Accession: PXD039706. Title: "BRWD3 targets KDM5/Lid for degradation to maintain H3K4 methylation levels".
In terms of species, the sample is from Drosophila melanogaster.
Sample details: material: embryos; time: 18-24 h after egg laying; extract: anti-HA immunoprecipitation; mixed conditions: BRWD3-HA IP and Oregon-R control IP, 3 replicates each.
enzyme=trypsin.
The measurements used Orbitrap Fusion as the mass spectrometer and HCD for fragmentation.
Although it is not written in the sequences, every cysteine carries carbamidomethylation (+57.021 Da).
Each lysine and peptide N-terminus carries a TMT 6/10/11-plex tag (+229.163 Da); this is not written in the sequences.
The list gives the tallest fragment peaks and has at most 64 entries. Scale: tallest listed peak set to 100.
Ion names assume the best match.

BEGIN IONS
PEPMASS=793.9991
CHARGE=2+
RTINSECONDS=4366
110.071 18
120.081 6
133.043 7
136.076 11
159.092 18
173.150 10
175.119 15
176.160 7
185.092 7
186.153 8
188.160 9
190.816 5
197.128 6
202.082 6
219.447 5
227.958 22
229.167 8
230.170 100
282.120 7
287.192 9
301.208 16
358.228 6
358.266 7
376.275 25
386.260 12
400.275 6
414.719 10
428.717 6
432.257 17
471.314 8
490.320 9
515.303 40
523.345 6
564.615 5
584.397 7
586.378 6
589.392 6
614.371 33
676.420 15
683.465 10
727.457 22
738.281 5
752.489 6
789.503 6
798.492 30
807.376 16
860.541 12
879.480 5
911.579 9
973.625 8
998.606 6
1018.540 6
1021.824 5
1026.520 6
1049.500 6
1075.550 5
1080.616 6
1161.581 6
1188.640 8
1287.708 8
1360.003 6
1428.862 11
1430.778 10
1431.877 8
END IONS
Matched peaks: 230.170 tag ion, 287.192 b1+, 358.266 a2+, 376.275 y1+, 386.260 b2+, 490.320 y2+, 515.303 b3+, 586.378 a4+, 589.392 y3+, 614.371 b4+, 676.420 y4+, 727.457 b5+, 789.503 y5+, 798.492 b6+, 860.541 y6+, 911.579 b7+, 973.625 y7+, 998.606 b8+
Rank 1: GVEVLALSVNK, probability 99%
Modified residues: only the fixed ones
Chemical formula: C66[13C]8H129N15[15N]2O20
Error: +1.7 ppm
Share of listed intensity explained: 47%
Bonds covered: 10 of 10
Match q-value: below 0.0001
Neutral mass: 1585.984 Da